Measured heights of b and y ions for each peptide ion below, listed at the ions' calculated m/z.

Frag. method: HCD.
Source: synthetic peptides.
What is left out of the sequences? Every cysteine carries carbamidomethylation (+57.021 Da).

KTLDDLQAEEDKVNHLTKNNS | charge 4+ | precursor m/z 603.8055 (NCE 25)
#1 [106.050,0.092] (y1)
#2 [220.093,0.029] (y2)
#3 [230.150,0.072] (b2)
#4 [287.148,0.015] (b5++)
#5 [334.136,0.047] (y3)
#6 [338.685,0.042] (y6++)
#7 [343.234,0.046] (b3)
#8 [343.690,0.105] (b6++)
#9 [385.547,0.086] (y10+++)
#10 [407.214,0.086] (y7++)
#11 [407.719,0.231] (b7++)
#12 [423.890,0.035] (y11+++)
#13 [443.237,0.099] (b8++)
#14 [458.261,0.069] (b4)
#15 [462.231,0.080] (y4)
#16 [464.236,0.035] (y8++)
#17 [466.904,0.047] (y12+++)
#18 [507.759,0.036] (b9++)
#19 [509.918,0.129] (y13+++)
#20 [513.770,0.029] (y9++)
#21 [533.597,0.308] (y14+++)
#22 [533.934,0.200] (b14+++)
#23 [563.278,0.542] (y5)
#24 [572.280,0.023] (b10++)
#25 [573.288,0.644] (b5)
#26 [576.283,0.199] (y15+++)
#27 [579.620,0.434] (b15+++)
#28 [613.978,0.113] (y16+++)
#29 [617.315,0.230] (b16+++)
#30 [635.331,0.213] (y11++)
#31 [652.320,0.106] (y17+++)
#32 [676.362,0.182] (y6)
#33 [686.372,0.509] (b6)
#34 [690.663,0.104] (y18+++)
#35 [693.695,0.027] (b18+++)
#36 [699.852,0.429] (y12++)
#37 [728.357,0.238] (y19+++)
#38 [731.710,0.059] (b19+++)
#39 [743.375,0.030] (b13++)
#40 [762.040,0.551] (y20+++)
#41 [764.374,0.554] (y13++)
#42 [769.724,0.053] (b20+++)
#43 [799.892,1.000] (y14++)
#44 [800.397,0.768] (b14++)
#45 [813.421,0.021] (y7)
#46 [814.430,0.224] (b7)
#47 [863.921,0.120] (y15++)
#48 [868.926,0.151] (b15++)
#49 [885.468,0.093] (b8)
#50 [1014.510,0.025] (b9)
#51 [1035.490,0.087] (y18++)

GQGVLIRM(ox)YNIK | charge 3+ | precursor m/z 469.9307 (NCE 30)
#1 [147.113,0.158] (y1)
#2 [186.087,0.257] (b2)
#3 [243.109,0.049] (b3)
#4 [260.197,0.066] (y2)
#5 [342.177,0.004] (b4)
#6 [374.240,0.025] (y3)
#7 [420.723,0.056] (y6++)
#8 [477.266,0.140] (y7++)
#9 [533.807,0.325] (y8++)
#10 [583.342,0.096] (y9++)
#11 [611.852,1.000] (y10++)
#12 [684.339,0.008] (y5)
#13 [840.440,0.017] (y6)
#14 [953.524,0.014] (y7)
#15 [1066.608,0.014] (y8)

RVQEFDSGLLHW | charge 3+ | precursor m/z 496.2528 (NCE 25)
#1 [192.621,0.012] (b3++)
#2 [205.097,0.083] (y1)
#3 [256.177,0.088] (b2)
#4 [257.143,0.055] (b4++)
#5 [284.666,0.035] (y4++)
#6 [313.176,0.014] (y5++)
#7 [330.677,0.020] (b5++)
#8 [342.156,0.199] (y2)
#9 [356.692,0.113] (y6++)
#10 [384.235,0.274] (b3)
#11 [388.190,0.030] (b6++)
#12 [414.206,0.018] (y7++)
#13 [431.706,0.036] (b7++)
#14 [455.240,0.263] (y3)
#15 [460.217,0.006] (b8++)
#16 [487.740,0.017] (y8++)
#17 [513.278,1.000] (b4)
#18 [516.759,0.005] (b9++)
#19 [568.324,0.119] (y4)
#20 [625.346,0.352] (y5)
#21 [641.831,0.018] (b11++)
#22 [660.346,0.203] (b5)
#23 [712.378,0.404] (y6)
#24 [775.373,0.315] (b6)
#25 [827.405,0.338] (y7)
#26 [862.405,0.032] (b7)
#27 [919.427,0.097] (b8)
#28 [974.473,0.031] (y8)
#29 [1032.511,0.011] (b9)
#30 [1103.516,0.006] (y9)
#31 [1145.595,0.009] (b10)